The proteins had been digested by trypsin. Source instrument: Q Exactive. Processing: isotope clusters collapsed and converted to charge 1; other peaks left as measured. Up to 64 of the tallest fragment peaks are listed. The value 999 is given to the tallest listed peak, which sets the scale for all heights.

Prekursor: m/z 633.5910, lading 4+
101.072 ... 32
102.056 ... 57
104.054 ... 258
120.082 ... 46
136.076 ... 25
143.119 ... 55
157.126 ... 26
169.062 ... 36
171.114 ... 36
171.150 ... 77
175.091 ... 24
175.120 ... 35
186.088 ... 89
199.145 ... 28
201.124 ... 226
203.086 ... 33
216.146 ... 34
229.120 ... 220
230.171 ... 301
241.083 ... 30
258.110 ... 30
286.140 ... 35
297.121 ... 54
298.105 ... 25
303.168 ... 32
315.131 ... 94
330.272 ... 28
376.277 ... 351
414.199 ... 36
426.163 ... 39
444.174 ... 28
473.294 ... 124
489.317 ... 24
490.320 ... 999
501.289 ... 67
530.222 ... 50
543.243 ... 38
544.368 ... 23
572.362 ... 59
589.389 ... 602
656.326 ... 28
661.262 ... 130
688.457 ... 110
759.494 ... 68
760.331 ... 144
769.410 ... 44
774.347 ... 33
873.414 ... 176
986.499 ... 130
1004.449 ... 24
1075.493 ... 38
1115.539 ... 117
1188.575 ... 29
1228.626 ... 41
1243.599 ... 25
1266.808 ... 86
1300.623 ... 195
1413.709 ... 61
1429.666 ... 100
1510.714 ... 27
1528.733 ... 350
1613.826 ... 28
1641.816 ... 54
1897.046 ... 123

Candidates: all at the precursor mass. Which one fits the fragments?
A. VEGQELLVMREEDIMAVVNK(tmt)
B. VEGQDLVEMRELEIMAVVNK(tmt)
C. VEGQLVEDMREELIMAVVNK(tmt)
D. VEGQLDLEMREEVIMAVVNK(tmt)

Choice A, VEGQELLVMREEDIMAVVNK(tmt). Ion matches (b and y): 14 for A, 10 for B, 10 for C and 12 for D.

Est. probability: 99%
Peak identities: 101.072 Q immonium, 102.056 E immonium, 104.054 M immonium, 143.119 int. AV-CO, 171.114 int. AV, 171.150 int. VV-CO, 175.091 int. MA-CO, 186.088 int. GQ, 199.145 int. VV, 201.124 a(2), 203.086 int. MA, 229.120 b(2), 230.171 tag ion, 258.110 int. QE, 286.140 b(3), 297.121 int. EGQ-H2O, 315.131 int. EGQ, 376.277 y(1), 414.199 b(4), 444.174 int. EGQE, 473.294 y(2)-NH3, 490.320 y(2), 530.222 int. REED, 543.243 b(5), 572.362 y(3)-NH3, 589.389 y(3), 656.326 b(6), 688.457 y(4), 759.494 y(5), 769.410 b(7), 1413.709 b(12), 1510.714 b(13)-H2O, 1528.733 b(13), 1613.826 a(14), 1641.816 b(14)